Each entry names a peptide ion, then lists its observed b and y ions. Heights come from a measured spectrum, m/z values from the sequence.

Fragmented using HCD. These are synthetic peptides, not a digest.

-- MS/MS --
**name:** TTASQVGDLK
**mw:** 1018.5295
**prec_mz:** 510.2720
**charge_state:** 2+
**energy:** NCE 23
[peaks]
147.1128 (40)[y1+]  203.1026 (450)[b2+]  260.1969 (140)[y2+]  274.1397 (40)[b3+]  361.1718 (50)[b4+]
375.2238 (20)[y3+]  409.2243 (110)[y8++]  432.2453 (140)[y4+]  459.7482 (110)[y9++]  489.2303 (40)[b5+]
531.3137 (170)[y5+]  588.2988 (30)[b6+]  659.3723 (150)[y6+]  746.4043 (350)[y7+]  760.3472 (60)[b8+]
817.4414 (999)[y8+]  873.4312 (10)[b9+]  918.4891 (40)[y9+]

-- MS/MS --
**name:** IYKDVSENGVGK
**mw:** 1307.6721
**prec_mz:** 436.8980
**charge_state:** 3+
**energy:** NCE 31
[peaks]
147.1128 (220)[y1+]  204.1343 (999)[y2+]  277.1547 (50)[b2+]  303.2027 (70)[y3+]  360.2242 (460)[y4+]
474.2671 (400)[y5+]  516.7697 (330)[y10++]  520.2766 (90)[b4+]  598.3013 (280)[y11++]  603.3097 (170)[y6+]
690.3417 (400)[y7+]  789.4101 (220)[y8+]  904.4371 (789)[y9+]

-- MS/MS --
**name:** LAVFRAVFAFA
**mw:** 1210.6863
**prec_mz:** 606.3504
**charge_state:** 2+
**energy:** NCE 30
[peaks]
185.1284 (170)[b2+]  237.1234 (500)[y2+]  284.1969 (30)[b3+]  308.1605 (40)[y3+]  379.2396 (30)[b7++]
452.7738 (40)[b8++]  488.2924 (30)[b9++]  587.3664 (40)[b5+]  658.4035 (40)[b6+]  757.4719 (230)[b7+]
904.5403 (270)[b8+]  928.5040 (110)[y8+]  975.5775 (999)[b9+]  1027.5724 (120)[y9+]  1098.6095 (50)[y10+]
1122.6459 (70)[b10+]

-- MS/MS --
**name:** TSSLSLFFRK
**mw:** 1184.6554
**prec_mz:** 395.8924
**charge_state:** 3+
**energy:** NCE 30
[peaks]
147.1128 (60)[y1+]  189.0870 (150)[b2+]  299.1790 (100)[y4++]  303.2139 (70)[y2+]  355.7210 (70)[y5++]
399.2371 (200)[y6++]  450.2823 (340)[y3+]  455.7791 (130)[y7++]  499.2951 (90)[y8++]  542.8111 (130)[y9++]
597.3508 (789)[y4+]  710.4348 (350)[y5+]  797.4669 (999)[y6+]  910.5509 (110)[y7+]

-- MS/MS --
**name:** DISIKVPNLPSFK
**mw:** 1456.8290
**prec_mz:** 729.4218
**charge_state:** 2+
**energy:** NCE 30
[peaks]
147.1128 (60)[y1+]  229.1183 (180)[b2+]  294.1812 (80)[y2+]  316.1503 (350)[b3+]  381.2133 (30)[y3+]
401.7265 (10)[y7++]  429.2344 (80)[b4+]  478.2660 (440)[y4+]  515.3082 (120)[y9++]  557.3293 (60)[b5+]
571.8502 (70)[y10++]  591.3501 (50)[y5+]  615.3663 (290)[y11++]  656.3978 (380)[b6+]  671.9083 (150)[y12++]
705.3930 (30)[y6+]  753.4505 (20)[b7+]  802.4457 (999)[y7+]  867.4935 (30)[b8+]  901.5142 (430)[y8+]
980.5775 (100)[b9+]  1029.6091 (340)[y9+]  1142.6932 (50)[y10+]  1164.6624 (10)[b11+]  1229.7252 (90)[y11+]

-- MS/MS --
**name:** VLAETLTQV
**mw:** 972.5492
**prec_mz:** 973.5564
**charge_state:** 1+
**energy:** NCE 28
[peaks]
213.1598 (318)[b2+]  246.1448 (318)[y2+]  284.1969 (318)[b3+]  347.1925 (545)[y3+]  413.2395 (477)[b4+]
460.2766 (170)[y4+]  514.2871 (999)[b5+]  561.3243 (284)[y5+]  627.3712 (942)[b6+]  690.3668 (125)[y6+]
728.4189 (477)[b7+]  761.4039 (57)[y7+]  856.4775 (352)[b8+]

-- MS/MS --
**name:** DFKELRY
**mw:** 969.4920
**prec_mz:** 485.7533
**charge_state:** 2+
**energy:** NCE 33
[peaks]
182.0812 (70)[y1+]  263.1026 (40)[b2+]  338.1823 (50)[y2+]  354.7056 (380)[y5++]  395.2163 (50)[b6++]
428.2398 (430)[y6++]  451.2664 (400)[y3+]  520.2402 (40)[b4+]  580.3090 (999)[y4+]  708.4039 (609)[y5+]
855.4723 (10)[y6+]

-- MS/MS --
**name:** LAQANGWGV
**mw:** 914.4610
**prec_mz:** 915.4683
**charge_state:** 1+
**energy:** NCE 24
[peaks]
313.1870 (130)[b3+]  361.1870 (40)[y3+]  384.2242 (90)[b4+]  418.2085 (40)[y4+]  498.2671 (310)[b5+]
532.2514 (260)[y5+]  555.2885 (310)[b6+]  603.2885 (280)[y6+]  731.3471 (310)[y7+]  741.3679 (999)[b7+]
798.3893 (320)[b8+]  802.3842 (40)[y8+]

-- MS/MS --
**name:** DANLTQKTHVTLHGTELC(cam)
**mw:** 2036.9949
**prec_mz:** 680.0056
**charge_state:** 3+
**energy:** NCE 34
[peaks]
179.0485 (999)[y1+]  187.0713 (190)[b2+]  292.1326 (160)[y2+]  301.1143 (240)[b3+]  386.2034 (40)[b7++]
414.1983 (50)[b4+]  505.2567 (30)[b9++]  515.2460 (20)[b5+]  605.3148 (20)[b11++]  716.3032 (20)[y6+]
730.3862 (20)[b13++]  758.8970 (20)[b14++]  809.4208 (20)[b15++]  812.9092 (40)[y14++]  869.4512 (10)[y15++]
872.4472 (20)[b8+]  873.9421 (50)[b16++]  930.4349 (30)[y8+]  1029.5034 (20)[y9+]

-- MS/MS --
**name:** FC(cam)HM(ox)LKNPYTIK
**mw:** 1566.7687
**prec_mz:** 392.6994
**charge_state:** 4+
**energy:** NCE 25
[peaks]
147.1128 (526)[y1+]  223.0863 (53)[b3++]  260.1969 (158)[y2+]  296.6040 (26)[b4++]  308.1064 (79)[b2+]
311.1840 (355)[y5++]  316.4791 (39)[b7+++]  348.8300 (79)[b8+++]  361.2445 (999)[y3+]  417.1935 (158)[b6++]
420.8972 (39)[y10+++]  432.2529 (39)[y7++]  445.1653 (79)[b3+]  474.2149 (736)[b7++]  488.7949 (26)[y8++]
522.7413 (329)[b8++]  524.3079 (171)[y4+]  562.3126 (39)[y9++]  592.2006 (26)[b4+]  604.2730 (26)[b9++]
621.3607 (171)[y5+]  654.7968 (26)[b10++]  705.2847 (66)[b5+]  735.4036 (39)[y6+]  833.3797 (26)[b6+]
947.4226 (13)[b7+]

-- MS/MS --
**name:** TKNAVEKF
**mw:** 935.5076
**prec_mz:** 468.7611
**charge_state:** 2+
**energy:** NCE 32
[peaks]
166.0863 (999)[y1+]  230.1499 (443)[b2+]  294.1812 (749)[y2+]  344.1928 (250)[b3+]  415.2299 (148)[b4+]
423.2238 (488)[y3+]  514.2984 (386)[b5+]  522.2922 (227)[y4+]  593.3293 (216)[y5+]  643.3409 (477)[b6+]
707.3723 (772)[y6+]  771.4359 (159)[b7+]

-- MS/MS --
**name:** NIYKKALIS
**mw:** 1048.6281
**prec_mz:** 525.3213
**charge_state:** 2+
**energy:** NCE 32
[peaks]
106.0499 (130)[y1+]  219.1339 (390)[y2+]  228.1343 (629)[b2+]  391.1976 (130)[b3+]  403.2551 (40)[y4+]
411.7578 (180)[y7++]  468.2999 (190)[y8++]  472.8000 (60)[b8++]  531.3501 (240)[y5+]  647.3875 (60)[b5+]
659.4450 (340)[y6+]  822.5084 (999)[y7+]  831.5087 (360)[b7+]  944.5928 (30)[b8+]

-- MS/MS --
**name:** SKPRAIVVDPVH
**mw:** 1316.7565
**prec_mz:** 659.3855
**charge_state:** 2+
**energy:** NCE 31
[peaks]
156.0768 (999)[y1+]  255.1452 (30)[y2+]  313.1870 (20)[b3+]  352.1979 (420)[y3+]  467.2249 (60)[y4+]
469.2881 (10)[b4+]  483.7902 (50)[b9++]  532.3166 (60)[b10++]  551.8220 (50)[y10++]  581.8508 (30)[b11++]
653.4093 (20)[b6+]  752.4777 (40)[b7+]  851.5461 (60)[b8+]  966.5731 (669)[b9+]  1063.6259 (20)[b10+]
1102.6367 (20)[y10+]  1162.6942 (450)[b11+]

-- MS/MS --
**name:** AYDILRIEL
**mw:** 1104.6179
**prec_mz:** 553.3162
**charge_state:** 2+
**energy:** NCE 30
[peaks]
132.1019 (70)[y1+]  235.1077 (250)[b2+]  261.1445 (10)[y2+]  350.1347 (380)[b3+]  366.7056 (30)[b6++]
463.2187 (30)[b4+]  530.3297 (160)[y4+]  643.4138 (430)[y5+]  732.4039 (70)[b6+]  756.4978 (310)[y6+]
845.4880 (50)[b7+]  871.5247 (999)[y7+]  974.5306 (80)[b8+]  1034.5880 (30)[y8+]